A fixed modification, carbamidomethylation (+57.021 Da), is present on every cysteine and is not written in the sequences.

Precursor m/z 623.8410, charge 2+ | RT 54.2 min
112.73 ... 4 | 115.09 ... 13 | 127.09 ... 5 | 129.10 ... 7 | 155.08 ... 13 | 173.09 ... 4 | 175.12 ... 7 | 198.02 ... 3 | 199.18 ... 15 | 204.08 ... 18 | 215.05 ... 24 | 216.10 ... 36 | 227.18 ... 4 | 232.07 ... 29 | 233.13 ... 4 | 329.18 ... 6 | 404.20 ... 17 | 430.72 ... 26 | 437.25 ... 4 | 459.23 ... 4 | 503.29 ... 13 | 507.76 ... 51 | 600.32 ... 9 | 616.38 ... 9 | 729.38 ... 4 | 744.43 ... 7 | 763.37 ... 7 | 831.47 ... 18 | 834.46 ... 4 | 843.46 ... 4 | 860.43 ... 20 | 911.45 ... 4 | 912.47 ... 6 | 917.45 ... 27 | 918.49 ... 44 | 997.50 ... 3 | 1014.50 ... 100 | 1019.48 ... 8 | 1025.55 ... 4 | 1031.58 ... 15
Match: TNLSSQITLNR
Confidence in the match: 99%
Molecular formula: C51H91N17O19; Monoisotopic mass: 1245.6677 Da; Backbone bonds with an ion: 7 of 10; Observed mass: 1245.667 Da; Residues the ladder does not order: T1-N2, T8-N10
Identified fragments: 175.12 y1, 216.10 b2, 329.18 b3, 503.29 y4, 616.38 y5, 744.43 y6, 831.47 y7, 1031.58 y9

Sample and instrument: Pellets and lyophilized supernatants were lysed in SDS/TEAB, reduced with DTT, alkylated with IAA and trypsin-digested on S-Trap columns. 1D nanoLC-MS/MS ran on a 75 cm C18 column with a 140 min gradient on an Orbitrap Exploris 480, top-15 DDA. The enzyme used for digestion was trypsin. Instrument: Orbitrap Exploris 480 (fragmentation by HCD).